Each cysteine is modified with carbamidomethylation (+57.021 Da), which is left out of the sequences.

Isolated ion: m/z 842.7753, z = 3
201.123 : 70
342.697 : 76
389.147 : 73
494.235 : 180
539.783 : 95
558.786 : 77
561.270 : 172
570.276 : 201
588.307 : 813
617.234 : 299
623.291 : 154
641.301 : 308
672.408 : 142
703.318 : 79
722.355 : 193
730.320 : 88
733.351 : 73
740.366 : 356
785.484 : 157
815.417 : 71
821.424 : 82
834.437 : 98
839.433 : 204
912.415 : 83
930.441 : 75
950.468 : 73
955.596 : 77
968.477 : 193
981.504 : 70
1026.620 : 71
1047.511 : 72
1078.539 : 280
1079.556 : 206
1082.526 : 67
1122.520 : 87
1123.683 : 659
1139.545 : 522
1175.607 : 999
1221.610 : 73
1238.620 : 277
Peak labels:
- y7, 834.437
- y8, 981.504
- y9^2+, 539.783
- y10, 1175.607
- y10^2+, 588.307
- b4, 494.235
- b5, 641.301
- b6, 740.366
- b7, 839.433
- b8, 968.477
- b9, 1082.526
- b10, 1139.545
- b10^2+, 570.276
- b11, 1238.620
- b5-18, 623.291
- b6-18, 722.355
- b7-18, 821.424
- b8-18, 950.468
- b10-17, 1122.520
- b10-18^2+, 561.270
- LS internal, 201.123
- CDL internal, 389.147
- PPFCD internal, 617.234
- PPFCDL internal, 730.320
Top hit: EQVHFVVENGVIPPFCDLLSVK [0.99]
Modified residues: only the fixed ones; Calculated monoisotopic mass: 2525.2988 Da; Mass error: +2.1 ppm; Matched intensity: 71%; Source protein: Importin subunit alpha (MEDL_68269, A0A8S3VH45); Location: 401-422; Neutral mass: 2525.304 Da

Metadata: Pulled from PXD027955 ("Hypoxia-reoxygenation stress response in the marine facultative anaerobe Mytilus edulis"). Organism: Mytilus edulis. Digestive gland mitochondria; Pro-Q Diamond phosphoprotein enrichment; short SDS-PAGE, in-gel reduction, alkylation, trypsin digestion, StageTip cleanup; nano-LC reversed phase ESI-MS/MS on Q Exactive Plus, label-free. Conditions of this sample: material: digestive gland mitochondria; extract: phosphoprotein enrichment; treatment: normoxic control. The digest was prepared with trypsin.